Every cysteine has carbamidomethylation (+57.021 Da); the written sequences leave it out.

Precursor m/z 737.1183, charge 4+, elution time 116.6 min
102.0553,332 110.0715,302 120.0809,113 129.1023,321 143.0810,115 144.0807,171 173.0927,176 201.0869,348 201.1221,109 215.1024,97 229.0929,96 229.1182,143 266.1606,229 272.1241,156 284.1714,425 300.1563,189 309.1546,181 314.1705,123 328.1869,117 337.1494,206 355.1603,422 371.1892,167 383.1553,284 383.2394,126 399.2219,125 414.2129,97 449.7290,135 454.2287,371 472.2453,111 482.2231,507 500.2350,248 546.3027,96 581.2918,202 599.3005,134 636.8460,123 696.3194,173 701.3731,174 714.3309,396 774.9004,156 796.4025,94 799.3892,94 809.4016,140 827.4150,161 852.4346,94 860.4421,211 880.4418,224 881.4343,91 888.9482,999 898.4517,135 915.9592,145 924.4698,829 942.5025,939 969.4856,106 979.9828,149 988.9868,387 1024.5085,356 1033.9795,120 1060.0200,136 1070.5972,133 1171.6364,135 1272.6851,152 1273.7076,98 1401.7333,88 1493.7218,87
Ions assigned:
a1	102.0553
imm H	110.0715
imm F	120.0809
y1-H2O	129.1023
int(AA)	143.0810
int(AE-CO)	173.0927
int(AE)	201.0869
int(DL-CO)	201.1221
int(S[Formyl]V)	215.1024
int(GGN)	229.0929
int(DL)	229.1182
y2-H2O	266.1606
int(GS[Formyl]V)	272.1241
y2	284.1714
int(DLA)	300.1563
int(S[Formyl]VV)	314.1705
int(VDL)	328.1869
int(GS[Formyl]VV)	371.1892
b4-H2O	383.1553
y3	383.2394
int(VDLA)	399.2219
b5-H2O	482.2231
b5	500.2350
y4	546.3027
b6-H2O	581.2918
b6	599.3005
y11²⁺	636.8460
b7-H2O	696.3194
y12²⁺	701.3731
b7	714.3309
y13²⁺	774.9004
b8-H2O	809.4016
b8	827.4150
y15²⁺	860.4421
b9-H2O	880.4418
y16²⁺	888.9482
b9	898.4517
y17-NH3²⁺	915.9592
y17²⁺	924.4698
y8	942.5025
b10	969.4856
y18-H2O²⁺	979.9828
y18²⁺	988.9868
y19²⁺	1024.5085
y20²⁺	1060.0200
y9	1070.5972
y10	1171.6364
y11	1272.6851
y12	1401.7333
Possible peptides:
* EGS[Formyl]VVVDLAAEAGGNFETTKPGELYVHK, medium
Precursor neutral mass: 2944.444 Da

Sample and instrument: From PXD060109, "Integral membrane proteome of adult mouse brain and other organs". Sample organism: Mus musculus. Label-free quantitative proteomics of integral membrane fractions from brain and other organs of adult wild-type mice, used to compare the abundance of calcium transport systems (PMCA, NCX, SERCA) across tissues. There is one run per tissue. Experimental condition: genotype: wild type; material: heart; extract: integral membrane fraction (carbonate-extracted); time: adult. Protease used: trypsin.